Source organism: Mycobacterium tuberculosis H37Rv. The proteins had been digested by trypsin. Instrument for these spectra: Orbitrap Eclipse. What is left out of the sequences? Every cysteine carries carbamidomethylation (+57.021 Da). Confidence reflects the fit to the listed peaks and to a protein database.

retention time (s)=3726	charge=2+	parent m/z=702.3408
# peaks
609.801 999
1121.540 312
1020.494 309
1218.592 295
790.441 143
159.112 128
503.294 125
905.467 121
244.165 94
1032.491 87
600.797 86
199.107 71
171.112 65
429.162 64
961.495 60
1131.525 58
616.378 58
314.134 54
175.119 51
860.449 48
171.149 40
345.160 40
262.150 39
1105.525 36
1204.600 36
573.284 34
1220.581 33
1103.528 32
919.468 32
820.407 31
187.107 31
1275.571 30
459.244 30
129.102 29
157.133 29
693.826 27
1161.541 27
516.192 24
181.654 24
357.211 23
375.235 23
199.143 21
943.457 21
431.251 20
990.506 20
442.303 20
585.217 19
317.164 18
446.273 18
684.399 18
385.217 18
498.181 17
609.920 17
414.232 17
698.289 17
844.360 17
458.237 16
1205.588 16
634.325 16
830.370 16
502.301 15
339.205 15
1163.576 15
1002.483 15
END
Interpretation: KNEPDWMLQSR
ID confidence: 90%
Modifications: none; Formula: C60H94N18O19S; Precursor error: +0.5 ppm; Matched intensity: 10%; Backbone bonds with an ion: 8 of 10; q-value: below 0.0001; Source protein: Iron-sulfur cluster assembly SufBD family protein Rv1461 (Rv1461, P9WFP7); Position in protein: 62-72; Neutral mass: 1402.667 Da
Explained peaks:
- 503.294: y4
- 1032.491: y8
- 175.119: y1
- 262.150: y2
- 820.407: y6
- 1275.571: y10
- 693.826: prec-NH3²⁺
- 1161.541: y9
- 634.325: y5
Probable co-eluting peptide: SVPTDDSSLGALSR, 2+, precursor 702.85. Ions: b2 187.107, y3 375.235, y4 446.273, y6 616.378, y8 790.441, y9 905.467, y10 1020.494, y11 1121.540, y12 1218.592